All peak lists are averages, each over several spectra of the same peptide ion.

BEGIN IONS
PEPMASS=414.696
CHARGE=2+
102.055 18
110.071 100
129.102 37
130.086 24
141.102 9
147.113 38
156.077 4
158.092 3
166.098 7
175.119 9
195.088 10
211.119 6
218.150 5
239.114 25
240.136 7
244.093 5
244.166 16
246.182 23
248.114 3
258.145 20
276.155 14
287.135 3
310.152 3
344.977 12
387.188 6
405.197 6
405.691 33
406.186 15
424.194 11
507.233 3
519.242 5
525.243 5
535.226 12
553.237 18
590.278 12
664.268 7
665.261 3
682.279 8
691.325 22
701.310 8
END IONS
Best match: HTANEEK (99%)
Modifications: none; Matched intensity: 79%
Fragment annotation: y1 (147.113), y2 (276.155), y3 (405.197), y4 (519.242), y5 (590.278), y6 (691.325), b2 (239.114), b3 (310.152), b4 (424.194), b5 (553.237), b6 (682.279), y1-H2O (129.102), y1-NH3 (130.086), y2-H2O (258.145), y3-H2O (387.188), b5-H2O (535.226), b6-H2O (664.268), a2 (211.119), a5 (525.243), precursor-H2O++ (405.691), precursor-NH3++ (406.186), int(NE) (244.093), int(TAN) (287.135), E immonium (102.055), H immonium (110.071), b6-H2O M+1 (665.261)

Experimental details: Organism: Escherichia coli. Fragment ions were generated by HCD.